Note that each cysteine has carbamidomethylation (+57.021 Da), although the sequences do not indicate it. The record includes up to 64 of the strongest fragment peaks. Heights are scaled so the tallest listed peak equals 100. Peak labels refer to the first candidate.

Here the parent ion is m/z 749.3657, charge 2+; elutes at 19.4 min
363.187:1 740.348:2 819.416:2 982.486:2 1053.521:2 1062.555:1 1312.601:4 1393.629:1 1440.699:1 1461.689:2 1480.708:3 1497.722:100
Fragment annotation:
- y3, 363.187
- y7, 819.416
- y8, 982.486
- y9, 1053.521
- y12, 1312.601
- y13, 1440.699
- parent, 1497.722
Interpretation: GKGSDAYNQTLSEK, probable
Mods: none; Elemental formula: C62H100N18O25; Calculated monoisotopic mass: 1496.7107 Da; Intensity explained: 92%; Bonds covered: 6 of 13; Protein's organism: Chryseobacterium nematophagum; Residues whose order the peaks leave open: G3-D5, N8-L11, S12-K14

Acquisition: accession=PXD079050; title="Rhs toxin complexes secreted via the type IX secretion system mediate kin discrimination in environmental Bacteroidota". Sampled organism(s): Chryseobacterium nematophagum. Recorded for this sample: material: culture supernatant (secreted proteins); time: overnight culture; extract: TCA precipitation. Digest: trypsin. Run on timsTOF HT.